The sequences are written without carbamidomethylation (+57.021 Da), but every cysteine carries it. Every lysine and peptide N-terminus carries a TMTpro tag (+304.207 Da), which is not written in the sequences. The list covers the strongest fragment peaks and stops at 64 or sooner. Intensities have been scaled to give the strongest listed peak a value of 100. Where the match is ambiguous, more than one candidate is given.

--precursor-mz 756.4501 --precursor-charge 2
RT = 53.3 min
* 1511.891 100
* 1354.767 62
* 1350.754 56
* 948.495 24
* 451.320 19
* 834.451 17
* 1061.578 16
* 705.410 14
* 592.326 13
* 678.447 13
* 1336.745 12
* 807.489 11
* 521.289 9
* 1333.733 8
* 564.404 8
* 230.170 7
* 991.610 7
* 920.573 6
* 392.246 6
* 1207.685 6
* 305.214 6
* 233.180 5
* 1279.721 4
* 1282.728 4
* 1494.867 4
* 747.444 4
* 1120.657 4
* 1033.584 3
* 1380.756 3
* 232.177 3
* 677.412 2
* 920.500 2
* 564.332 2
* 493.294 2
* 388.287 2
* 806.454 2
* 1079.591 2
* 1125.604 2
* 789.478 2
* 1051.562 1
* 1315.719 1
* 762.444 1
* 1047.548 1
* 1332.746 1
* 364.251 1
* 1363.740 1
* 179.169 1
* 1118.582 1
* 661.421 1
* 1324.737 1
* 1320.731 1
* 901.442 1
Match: SEALENIK [0.99]
Modified residues: only the fixed ones; Elemental formula: C54[13C]14H116N12[15N]4O21; Mass error: +0.3 ppm; Explained intensity: 60%; Bond coverage: 7 of 7; Protein's organism: Rattus norvegicus
Matched peaks: 451.320 y1 | 564.404 y2 | 678.447 y3 | 807.489 y4 | 920.573 y5 | 991.610 y6 | 1120.657 y7 | 392.246 b1 | 521.289 b2 | 592.326 b3 | 705.410 b4 | 834.451 b5 | 948.495 b6 | 1061.578 b7 | 661.421 y3-NH3 | 789.478 y4-H2O | 364.251 a1 | 493.294 a2 | 564.332 a3 | 677.412 a4 | 806.454 a5 | 920.500 a6 | 1033.584 a7 | 747.444 precursor-H2O^2 | 1511.891 precursor | 305.214 cleaved tag

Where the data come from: Material from Rattus norvegicus was analysed. Recorded for this sample: material: hippocampus; time: aged (70 weeks old at start); tmt mix: ethanol gavage and water gavage rats; fraction: 23. The proteins had been digested by trypsin. Analysis was carried out on Q Exactive HF.